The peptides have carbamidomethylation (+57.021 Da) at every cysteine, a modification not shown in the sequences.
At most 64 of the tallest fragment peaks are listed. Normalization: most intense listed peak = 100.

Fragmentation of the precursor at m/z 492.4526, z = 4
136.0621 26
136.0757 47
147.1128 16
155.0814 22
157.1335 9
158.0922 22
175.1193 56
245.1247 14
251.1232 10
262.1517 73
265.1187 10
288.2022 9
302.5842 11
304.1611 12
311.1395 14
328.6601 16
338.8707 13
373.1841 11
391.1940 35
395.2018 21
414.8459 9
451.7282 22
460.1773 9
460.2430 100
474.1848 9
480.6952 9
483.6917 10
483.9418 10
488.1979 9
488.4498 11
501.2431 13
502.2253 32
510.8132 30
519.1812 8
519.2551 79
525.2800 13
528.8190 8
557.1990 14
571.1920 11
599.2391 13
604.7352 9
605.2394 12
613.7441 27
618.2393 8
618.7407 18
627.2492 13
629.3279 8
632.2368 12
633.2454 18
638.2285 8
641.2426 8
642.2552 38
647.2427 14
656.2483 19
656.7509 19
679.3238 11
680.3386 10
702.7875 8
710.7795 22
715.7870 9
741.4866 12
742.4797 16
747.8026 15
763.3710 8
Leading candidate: GPYESGSGHSSGLGHQESR with a calcium ion in place of two protons (+37.947 Da); the site is not settled
Certainty: 0.40
Also possible: none of these (0.60)
Precursor neutral mass: 1965.781 Da
Peak annotations: 519.2551 -> y4; 262.1517 -> y2; 175.1193 -> y1; 136.0757 -> Imm-Y; 391.1940 -> y3; 502.2253 -> y4-NH3; 155.0814 -> b2; 158.0922 -> y1-NH3; 656.7509 -> b14++ isotope; 656.2483 -> b14++; 618.7407 -> b13-H2O++; 328.6601 -> y5++; 647.2427 -> b14-H2O++; 245.1247 -> y2-NH3; 501.2431 -> y4-H2O; 373.1841 -> y3-H2O; 571.1920 -> b12++; 488.4498 -> prec-NH3++++ isotope; 251.1232 -> y4-H2O++; 488.1979 -> prec-NH3++++

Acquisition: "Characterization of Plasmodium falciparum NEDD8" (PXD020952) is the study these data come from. Sample from Plasmodium falciparum D10. The enzyme used for digestion was trypsin. Tandem mass spectra were obtained on Q Exactive HF by means of HCD fragmentation.